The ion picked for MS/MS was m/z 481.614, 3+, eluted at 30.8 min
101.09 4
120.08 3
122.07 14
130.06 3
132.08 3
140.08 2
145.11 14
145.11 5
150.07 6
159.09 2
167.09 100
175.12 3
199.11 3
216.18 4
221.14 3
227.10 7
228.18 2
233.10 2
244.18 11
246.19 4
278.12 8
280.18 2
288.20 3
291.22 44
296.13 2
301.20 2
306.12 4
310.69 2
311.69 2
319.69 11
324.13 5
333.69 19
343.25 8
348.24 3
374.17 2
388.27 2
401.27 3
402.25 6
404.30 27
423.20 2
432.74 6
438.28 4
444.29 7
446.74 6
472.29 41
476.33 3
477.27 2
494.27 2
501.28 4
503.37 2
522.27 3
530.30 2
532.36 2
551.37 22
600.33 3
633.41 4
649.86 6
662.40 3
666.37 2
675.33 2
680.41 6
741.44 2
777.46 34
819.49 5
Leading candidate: (itraq4)-VVEH(cam)PEFLK(itraq4) (90%)
Elemental formula: C62[13C]6H107N15[15N]2O17 | Theoretical neutral mass: 1441.8173 Da | Cleavages seen: 8 of 8 | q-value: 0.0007 | Residues whose order the peaks leave open: none
Assignments: {"291.22": "y1", "472.29": "b3", "777.46": "y5", "404.30": "y2", "551.37": "y3", "333.69": "b4^2", "244.18": "b1", "343.25": "b2", "227.10": "internal PE", "444.29": "a3", "446.74": "b6^2", "680.41": "y4", "324.13": "internal EH(cam)", "306.12": "internal EH(cam)-H2O", "216.18": "a1", "120.08": "F immonium", "199.11": "internal PE-CO", "662.40": "y4-H2O", "600.33": "y8^2", "423.20": "internal VEH(cam)", "666.37": "b4", "477.27": "y6-H2O^2", "296.13": "internal EH(cam)-CO", "374.17": "internal PEF"}

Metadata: The biological material was derived from Homo sapiens. Experimental condition: material: brain vessel tissue; groups in itraq mix: control and three intracranial aneurysm subgroups (pooled). Proteins were subjected to digestion with trypsin. Acquisition: HCD on LTQ Orbitrap.